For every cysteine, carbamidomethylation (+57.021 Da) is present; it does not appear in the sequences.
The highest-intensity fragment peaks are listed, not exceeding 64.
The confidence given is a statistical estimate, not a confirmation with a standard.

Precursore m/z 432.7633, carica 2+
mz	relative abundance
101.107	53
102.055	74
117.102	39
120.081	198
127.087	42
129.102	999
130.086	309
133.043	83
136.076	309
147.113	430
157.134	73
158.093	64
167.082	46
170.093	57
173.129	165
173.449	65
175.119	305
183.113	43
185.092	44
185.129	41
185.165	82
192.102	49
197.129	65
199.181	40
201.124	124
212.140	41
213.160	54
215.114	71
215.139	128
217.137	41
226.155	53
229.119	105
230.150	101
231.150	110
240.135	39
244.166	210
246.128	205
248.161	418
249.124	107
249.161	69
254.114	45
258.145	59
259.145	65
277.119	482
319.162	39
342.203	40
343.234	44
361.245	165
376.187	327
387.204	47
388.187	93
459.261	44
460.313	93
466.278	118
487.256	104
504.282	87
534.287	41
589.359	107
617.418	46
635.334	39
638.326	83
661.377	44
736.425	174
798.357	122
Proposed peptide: KFEVITK
Conf.: high
Mods: none; Calculated monoisotopic mass: 863.5117 Da; Mass error: +0.5 ppm; Intensity explained: 49%; Precursor neutral mass: 863.512 Da; Residues whose order the peaks leave open: none
Peak identities: 147.113 -> y1+, 248.161 -> y2+, 361.245 -> y3+, 460.313 -> y4+, 589.359 -> y5+, 736.425 -> y6+, 504.282 -> b4+, 129.102 -> y1-H2O+, 130.086 -> y1-NH3+, 230.150 -> y2-H2O+, 343.234 -> y3-H2O+, 259.145 -> b2-NH3+, 387.204 -> b3-H2O+, 388.187 -> b3-NH3+, 487.256 -> b4-NH3+, 101.107 -> a1+, 342.203 -> internal-EVI, 376.187 -> internal-FEV, 102.055 -> immonium E, 120.081 -> immonium F

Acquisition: The sample is from Fusobacterium nucleatum subsp. nucleatum ATCC 23726. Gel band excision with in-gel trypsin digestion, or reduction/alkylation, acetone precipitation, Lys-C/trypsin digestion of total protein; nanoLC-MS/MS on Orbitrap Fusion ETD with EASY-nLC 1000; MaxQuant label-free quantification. Sample details: strain: ATCC 23726; material: cells; genome: NZ_CP028109.1. Proteins were proteolysed with trypsin. Acquisition details: instrument Orbitrap Fusion, fragmentation HCD.